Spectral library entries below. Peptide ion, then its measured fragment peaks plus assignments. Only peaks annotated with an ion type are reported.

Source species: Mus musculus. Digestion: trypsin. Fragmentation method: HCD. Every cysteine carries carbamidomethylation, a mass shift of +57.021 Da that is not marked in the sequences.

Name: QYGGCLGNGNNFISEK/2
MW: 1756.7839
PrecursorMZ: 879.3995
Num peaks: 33
101.071 143 a1
120.081 217 immonium F
129.102 340 y1-H2O
130.086 169 y1-NH3
133.043 318 immonium C(cam)
136.076 151 immonium Y
147.113 427 y1
258.145 153 y2-H2O
264.134 651 a2
274.119 137 b2-H2O
275.081 189 internal-GGC
275.102 194 b2-NH3
276.155 147 y2
292.129 186 b2
332.124 225 b3-NH3
363.187 999 y3
388.162 124 b4-H2O
389.145 259 b4-NH3
406.172 599 b4
476.271 339 y4
549.175 237 b5-NH3
623.339 183 y5
737.382 135 y6
870.395 300 p-H2O²⁺
870.896 417 p-H2O²⁺ iso1
908.447 322 y8
1022.490 217 y9
1062.486 210 y10-NH3
1079.511 874 y10
1117.447 113 b11-H2O
1192.595 291 y11
1265.511 120 b12-NH3
1466.669 305 y14
Match probability: 99%

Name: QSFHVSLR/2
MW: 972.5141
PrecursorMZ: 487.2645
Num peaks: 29
101.071 161 a1
110.072 685 immonium H
120.081 402 immonium F
158.093 71 y1-NH3
175.120 395 y1
188.104 111 a2
198.088 302 b2-H2O
199.072 51 b2-NH3
209.141 63 internal-HV-CO
216.099 107 b2
237.136 81 internal-HV
257.141 61 internal-FH-CO
285.136 99 internal-FH
288.204 68 y2
306.186 661 y5²⁺
345.157 96 b3-H2O
375.237 748 y3
379.721 144 y6²⁺
423.237 108 y7²⁺
474.306 999 y4
478.261 885 p-H2O²⁺
478.754 879 p-NH3²⁺
482.217 70 b4-H2O
483.201 337 b4-NH3
582.269 66 b5-NH3
611.365 735 y5
669.302 56 b6-NH3
758.434 554 y6
845.467 249 y7
Match probability: 99%

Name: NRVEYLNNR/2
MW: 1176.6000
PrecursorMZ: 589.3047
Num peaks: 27
112.087 203 immonium R-NH3
136.075 108 immonium Y
158.092 132 y1-NH3
175.119 499 y1
254.124 617 b2-NH3
271.151 262 b2
272.135 161 y2-NH3
289.161 78 y2
353.193 99 b3-NH3
370.219 58 b3
386.178 113 y3-NH3
403.204 116 y3
471.266 61 a4
482.235 101 b4-NH3
499.262 351 b4
516.289 146 y4
523.772 81 y8-NH3²⁺
580.302 141 p-H2O²⁺
580.794 999 p-NH3²⁺
662.325 288 b5
679.352 380 y5
747.415 96 a6
775.410 204 b6
808.394 374 y6
889.453 158 b7
907.463 405 y7
1003.495 101 b8
Match probability: 99%